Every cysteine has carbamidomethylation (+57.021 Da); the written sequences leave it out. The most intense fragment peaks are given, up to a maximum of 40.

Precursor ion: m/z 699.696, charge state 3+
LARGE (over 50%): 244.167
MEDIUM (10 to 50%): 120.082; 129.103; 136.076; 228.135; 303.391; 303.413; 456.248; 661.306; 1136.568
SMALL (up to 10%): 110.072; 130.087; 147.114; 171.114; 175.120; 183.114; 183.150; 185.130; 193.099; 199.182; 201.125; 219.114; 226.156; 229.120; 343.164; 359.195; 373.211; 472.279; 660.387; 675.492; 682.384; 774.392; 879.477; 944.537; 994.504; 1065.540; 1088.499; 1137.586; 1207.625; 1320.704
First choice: LDLGSYQLAAADYGNLEKR (strong, 90%)
Mods: none | Elemental formula: C92H145N25O31 | Share of listed intensity explained: 22% | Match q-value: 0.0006
Explained peaks: 136.076 [Y immonium]; 175.120 [y1]; 201.125 [a2]; 229.120 [b2]; 879.477 [y7]; 994.504 [y8]; 1065.540 [y9]; 1136.568 [y10]; 1207.625 [y11]; 1320.704 [y12]

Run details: Organism: Drosophila melanogaster. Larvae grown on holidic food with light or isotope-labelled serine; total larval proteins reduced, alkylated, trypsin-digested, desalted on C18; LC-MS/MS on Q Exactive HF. Protein digestion was performed with trypsin. Fragmentation technique: HCD.